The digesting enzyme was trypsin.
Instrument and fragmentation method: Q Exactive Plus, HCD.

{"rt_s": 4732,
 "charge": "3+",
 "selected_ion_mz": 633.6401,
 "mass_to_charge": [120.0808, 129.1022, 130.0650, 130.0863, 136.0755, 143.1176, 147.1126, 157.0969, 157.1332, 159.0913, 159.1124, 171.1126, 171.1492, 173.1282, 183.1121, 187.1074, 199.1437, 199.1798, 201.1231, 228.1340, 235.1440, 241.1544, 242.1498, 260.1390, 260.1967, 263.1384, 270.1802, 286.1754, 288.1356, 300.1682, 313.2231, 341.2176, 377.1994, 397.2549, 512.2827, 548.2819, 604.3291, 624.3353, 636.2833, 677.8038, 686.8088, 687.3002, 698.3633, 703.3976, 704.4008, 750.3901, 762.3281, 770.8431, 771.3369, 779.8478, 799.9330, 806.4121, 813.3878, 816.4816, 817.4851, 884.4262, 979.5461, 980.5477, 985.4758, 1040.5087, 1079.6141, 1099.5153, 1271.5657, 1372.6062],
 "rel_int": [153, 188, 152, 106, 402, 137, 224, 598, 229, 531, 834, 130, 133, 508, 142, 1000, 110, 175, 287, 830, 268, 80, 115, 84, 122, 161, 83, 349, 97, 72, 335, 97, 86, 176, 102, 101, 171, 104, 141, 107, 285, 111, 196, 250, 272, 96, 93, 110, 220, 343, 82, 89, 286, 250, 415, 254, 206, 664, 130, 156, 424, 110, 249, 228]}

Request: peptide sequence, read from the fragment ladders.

The 3+ precursor at m/z 633.6401 corresponds to a neutral mass of 1897.898 Da.

The y-ion series, read from the C-terminus, with a start of 19.018 (water plus a proton):
y1 147.1126: +128.0948 = K
y2 260.1967: +113.0841 = L/I
y3 397.2549: +137.0582 = H
y4 512.2827: +115.0278 = D
y5 698.3633: +186.0806 = W
y6 813.3878: +115.0245 = D
y7 884.4262: +71.0384 = A
y8 985.4758: +101.0496 = T
y9 1099.5153: +114.0395 = N
y11 1271.5657: +172.0504 = a gap that fits D + G (order open)
y12 1372.6062: +101.0405 = T
From: last y ion; to: whole peptide (MH+); difference: 526.30 = an unread stretch

b series, N-terminal end first, starting from the mass of a proton (1.007):
b? 157.0969: +156.0896 = a gap that fits R, or G + V (order open)
b? 228.1340: +71.0371 = A
b? 341.2176: +113.0836 = L/I

Given the precursor mass, the b ion at 341.2176 and the y ion at 1372.6062 break bonds that are 186.09 apart: W

These singly charged ions give only part of the sequence: [gap 156.0896]ALWT[gap 172.0504]NTADWDHLK. Mass does not tell L from I, so L stands for either.

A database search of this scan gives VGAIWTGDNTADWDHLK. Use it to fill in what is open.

VG accounts for the 156.0896 gap (calc. 156.090).
GD accounts for the 172.0504 gap (calc. 172.048).
Total: 1897.896 Da calculated, 1897.898 Da from the precursor.

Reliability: 0.99
Peak assignments: y1 (147.11) | y2 (260.20) | y3 (397.25) | y4 (512.28) | y5 (698.36) | y6 (813.39) | y7 (884.43) | y8 (985.48) | y9 (1099.52) | y11 (1271.57) | y11++ (636.28) | y12 (1372.61) | y12++ (686.81) | y13++ (779.85) | b2 (157.10) | b3 (228.13) | b4 (341.22) | y1-NH3 (130.09) | y12-H2O++ (677.80) | y13-H2O++ (770.84) | y13-NH3++ (771.34) | a2 (129.10) | a4 (313.22) | int GAI (242.15) | immonium W (159.09)
Probably co-isolated: SVVYLVNLTEK, 2+, precursor 632.86. Ions: b2 (187.11) | b3 (286.18) | y3 (377.20) | y5 (604.33) | y6 (703.40) | y7 (816.48) | y8 (979.55)